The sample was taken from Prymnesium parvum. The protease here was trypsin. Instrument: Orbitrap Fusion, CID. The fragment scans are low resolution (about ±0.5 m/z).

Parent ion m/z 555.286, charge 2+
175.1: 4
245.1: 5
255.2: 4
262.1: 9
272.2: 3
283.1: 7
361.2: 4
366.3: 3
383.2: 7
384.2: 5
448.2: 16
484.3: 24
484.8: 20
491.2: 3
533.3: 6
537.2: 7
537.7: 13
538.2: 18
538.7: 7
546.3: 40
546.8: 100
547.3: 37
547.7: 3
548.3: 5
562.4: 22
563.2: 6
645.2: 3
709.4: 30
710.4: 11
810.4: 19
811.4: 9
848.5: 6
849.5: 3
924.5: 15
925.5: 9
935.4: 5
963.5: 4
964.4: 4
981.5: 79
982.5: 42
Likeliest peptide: KGNTFNSVSR
Certainty: 99%
Chemical formula: C46H76N16O16 | Share of listed intensity explained: 59% | Bond coverage: 9 of 9 | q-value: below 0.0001 | Neutral mass: 1108.557 Da
Peak labels: y1 (175.1); y2-NH3 (245.1); y2 (262.1); a3 (272.2); b3-NH3 (283.1); y3 (361.2); b4-H2O (383.2); y4 (448.2); y9^2 (491.2); parent-H2O^2 (546.3); b5 (548.3); y5 (562.4); y5 13C (563.2); y6 (709.4); y6 13C (710.4); y7 (810.4); y7 13C (811.4); b8 (848.5); b8 13C (849.5); y8 (924.5); y8 13C (925.5); b9 (935.4); y9-H2O (963.5); y9-NH3 (964.4); y9 (981.5); y9 13C (982.5)